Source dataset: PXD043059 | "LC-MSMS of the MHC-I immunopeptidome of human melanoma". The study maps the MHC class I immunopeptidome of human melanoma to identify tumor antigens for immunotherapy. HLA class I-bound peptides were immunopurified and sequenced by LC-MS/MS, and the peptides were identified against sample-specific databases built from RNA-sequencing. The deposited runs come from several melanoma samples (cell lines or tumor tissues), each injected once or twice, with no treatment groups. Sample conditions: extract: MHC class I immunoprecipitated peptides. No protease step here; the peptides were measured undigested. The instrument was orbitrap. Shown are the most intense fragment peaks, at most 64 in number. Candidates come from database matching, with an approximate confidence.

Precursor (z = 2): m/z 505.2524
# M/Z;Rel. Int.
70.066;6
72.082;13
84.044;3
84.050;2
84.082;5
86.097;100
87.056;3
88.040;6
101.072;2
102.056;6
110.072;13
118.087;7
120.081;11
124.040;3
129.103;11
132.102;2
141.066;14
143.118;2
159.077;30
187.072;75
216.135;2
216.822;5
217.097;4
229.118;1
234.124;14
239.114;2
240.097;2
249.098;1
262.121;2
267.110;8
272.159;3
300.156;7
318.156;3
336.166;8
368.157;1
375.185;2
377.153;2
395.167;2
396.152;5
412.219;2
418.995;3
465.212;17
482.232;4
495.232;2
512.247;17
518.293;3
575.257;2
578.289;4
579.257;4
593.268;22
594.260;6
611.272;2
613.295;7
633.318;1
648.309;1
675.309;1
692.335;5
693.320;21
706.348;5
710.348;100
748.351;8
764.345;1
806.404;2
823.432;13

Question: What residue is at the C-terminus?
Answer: Valine (V)

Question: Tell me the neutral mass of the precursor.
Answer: M = (m/z − 1.00728) × 2 = 1008.490 Da.

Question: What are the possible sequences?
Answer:
* GELPTHEQV (99%)

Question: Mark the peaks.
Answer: immonium L/I 86.10; y6+ 710.35; b2+ 187.07; a2+ 159.08; int. PTHEQ 593.27; y6-NH3+ 693.32; y4+ 512.25; int. PTHE 465.21; immonium V 72.08; immonium H 110.07; y7+ 823.43; int. HE 267.11; int. PTH 336.17; y5+ 613.30; y1+ 118.09; b3+ 300.16; immonium P 70.07; immonium E 102.06; y6-H2O+ 692.34; a3+ 272.16; int. PTH-H2O 318.16; immonium E-H2O 84.04; int. HEQ 395.17; y7++ 412.22; immonium Q 101.07; int. TH 239.11; y7-NH3+ 806.40; y3+ 375.19; int. HE-H2O 249.10; int. THE 368.16; y2-NH3+ 229.12